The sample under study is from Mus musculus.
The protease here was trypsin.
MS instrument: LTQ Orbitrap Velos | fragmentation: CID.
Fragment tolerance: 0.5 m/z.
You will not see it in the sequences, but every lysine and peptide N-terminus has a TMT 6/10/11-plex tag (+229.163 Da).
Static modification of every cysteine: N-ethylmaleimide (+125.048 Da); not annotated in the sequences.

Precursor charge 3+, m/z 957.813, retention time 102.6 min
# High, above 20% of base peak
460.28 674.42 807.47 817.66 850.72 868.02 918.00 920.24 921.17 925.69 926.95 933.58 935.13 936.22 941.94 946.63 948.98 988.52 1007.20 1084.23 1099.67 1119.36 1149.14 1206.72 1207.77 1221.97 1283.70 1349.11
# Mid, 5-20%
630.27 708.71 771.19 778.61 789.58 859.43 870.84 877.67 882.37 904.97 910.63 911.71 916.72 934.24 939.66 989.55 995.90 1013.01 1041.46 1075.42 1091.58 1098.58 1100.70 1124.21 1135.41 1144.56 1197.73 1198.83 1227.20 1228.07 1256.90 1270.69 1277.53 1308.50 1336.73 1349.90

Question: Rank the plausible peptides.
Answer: ETLAYLSSLEEEGTMENADVTALR
Est. probability: 99%
Runners-up: n/a

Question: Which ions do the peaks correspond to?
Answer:
- 460.28: y4 or b2
- 674.42: y6
- 807.47: b5
- 859.43: y8
- 868.02: b14-H2O 2+
- 988.52: y9
- 1007.20: b16 2+
- 1099.67: b18 2+
- 1197.73: b20-H2O 2+ or y22-H2O 2+
- 1206.72: y22 2+ or b20 2+
- 1283.70: b22-H2O 2+
- 1336.73: b10
- 1349.11: b23 2+

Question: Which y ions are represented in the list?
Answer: y6, y8 and y9.

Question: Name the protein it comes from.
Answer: Huntingtin-interacting protein 1 (Hip1, Q8VD75), residues 723 to 746.